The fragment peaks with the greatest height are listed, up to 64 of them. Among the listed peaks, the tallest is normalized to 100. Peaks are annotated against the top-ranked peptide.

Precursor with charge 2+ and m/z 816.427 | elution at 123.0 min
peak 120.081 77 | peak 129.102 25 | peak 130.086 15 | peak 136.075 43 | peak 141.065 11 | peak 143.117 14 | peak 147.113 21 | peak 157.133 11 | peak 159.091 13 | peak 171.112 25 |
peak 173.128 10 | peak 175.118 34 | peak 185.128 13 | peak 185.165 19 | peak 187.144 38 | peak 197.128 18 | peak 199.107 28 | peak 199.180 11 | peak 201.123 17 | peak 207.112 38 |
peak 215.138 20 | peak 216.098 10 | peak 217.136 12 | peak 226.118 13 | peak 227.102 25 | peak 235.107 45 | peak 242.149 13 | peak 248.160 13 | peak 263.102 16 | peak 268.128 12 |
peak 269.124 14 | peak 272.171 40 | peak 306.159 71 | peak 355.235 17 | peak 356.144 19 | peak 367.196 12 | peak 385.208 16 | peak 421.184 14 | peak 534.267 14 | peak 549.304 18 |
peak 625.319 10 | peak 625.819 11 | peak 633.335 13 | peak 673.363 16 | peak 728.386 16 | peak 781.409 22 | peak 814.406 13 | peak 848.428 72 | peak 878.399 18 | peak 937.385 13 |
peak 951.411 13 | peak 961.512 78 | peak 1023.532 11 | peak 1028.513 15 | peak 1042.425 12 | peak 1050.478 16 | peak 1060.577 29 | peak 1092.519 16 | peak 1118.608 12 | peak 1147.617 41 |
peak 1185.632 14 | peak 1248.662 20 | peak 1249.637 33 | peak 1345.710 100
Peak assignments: 175.118 (y1), 306.159 (y2), 421.184 (y3), 534.267 (y4), 633.335 (y5), 848.428 (y7), 961.512 (y8), 1060.577 (y9), 1147.617 (y10), 1248.662 (y11), 1345.710 (y12), 673.363 (y12(2+)), 728.386 (y13-H2O(2+)), 141.065 (b2-H2O), 269.124 (b3-H2O), 385.208 (internal PTSV)
Best candidate: ASQPTSVISQVIDMR
Est. probability: 99%
Mods: none | Calculated mass: 1630.8349 Da | Matched intensity: 37% | Cleavages seen: 11 of 14 | Source protein: Serine/threonine-protein kinase MRCK alpha (Cdc42bpa, Q3UU96) | Protein positions: 1110-1124 | Protein's organism: Mus musculus | Observed mass: 1630.839 Da

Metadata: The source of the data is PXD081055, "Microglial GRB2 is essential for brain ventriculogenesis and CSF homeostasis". The analysed material came from Mus musculus. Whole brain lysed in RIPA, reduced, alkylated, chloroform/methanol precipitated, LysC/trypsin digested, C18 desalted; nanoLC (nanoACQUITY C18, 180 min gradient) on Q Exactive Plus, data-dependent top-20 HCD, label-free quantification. Conditions of this sample: material: whole brain; genotype: wild type (Grb2 fl/fl control). Proteins were digested with trypsin. Fragmentation: HCD; instrument: Q Exactive Plus.